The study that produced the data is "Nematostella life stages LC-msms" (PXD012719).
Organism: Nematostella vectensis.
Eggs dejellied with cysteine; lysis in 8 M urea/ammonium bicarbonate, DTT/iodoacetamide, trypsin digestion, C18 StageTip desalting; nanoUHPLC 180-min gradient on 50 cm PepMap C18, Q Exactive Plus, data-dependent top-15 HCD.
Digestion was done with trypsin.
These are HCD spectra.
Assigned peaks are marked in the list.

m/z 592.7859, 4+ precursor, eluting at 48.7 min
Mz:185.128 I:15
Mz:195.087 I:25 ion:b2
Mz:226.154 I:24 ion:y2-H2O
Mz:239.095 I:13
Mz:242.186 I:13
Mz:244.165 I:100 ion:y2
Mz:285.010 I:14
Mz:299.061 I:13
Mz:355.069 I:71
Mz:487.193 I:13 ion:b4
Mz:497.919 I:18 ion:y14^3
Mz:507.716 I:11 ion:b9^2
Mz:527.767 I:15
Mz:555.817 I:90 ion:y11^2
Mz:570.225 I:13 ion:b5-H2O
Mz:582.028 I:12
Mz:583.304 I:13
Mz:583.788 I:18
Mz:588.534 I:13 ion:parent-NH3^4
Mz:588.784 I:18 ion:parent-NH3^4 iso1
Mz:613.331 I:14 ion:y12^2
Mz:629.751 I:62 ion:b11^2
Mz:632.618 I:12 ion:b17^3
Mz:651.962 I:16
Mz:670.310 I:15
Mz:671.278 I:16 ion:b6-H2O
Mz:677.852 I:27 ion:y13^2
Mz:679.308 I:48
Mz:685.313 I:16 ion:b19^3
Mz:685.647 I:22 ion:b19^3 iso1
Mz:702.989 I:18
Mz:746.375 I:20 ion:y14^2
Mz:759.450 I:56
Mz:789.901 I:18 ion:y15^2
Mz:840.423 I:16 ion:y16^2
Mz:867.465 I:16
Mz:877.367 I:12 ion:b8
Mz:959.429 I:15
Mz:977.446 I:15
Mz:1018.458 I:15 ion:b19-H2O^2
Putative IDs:
1) HGEYTTTSHEDIRAPAEGTAPK	secure
Modified residues: none | Chemical formula: C100H154N30O37 | Theoretical neutral mass: 2367.1091 Da | Mass error: +2.3 ppm | Matched intensity: 59% | Bonds covered: 11 of 21 | Residues the ladder does not order: H1-G2, E3-Y4, I12-E17, G18-T19, P21-K22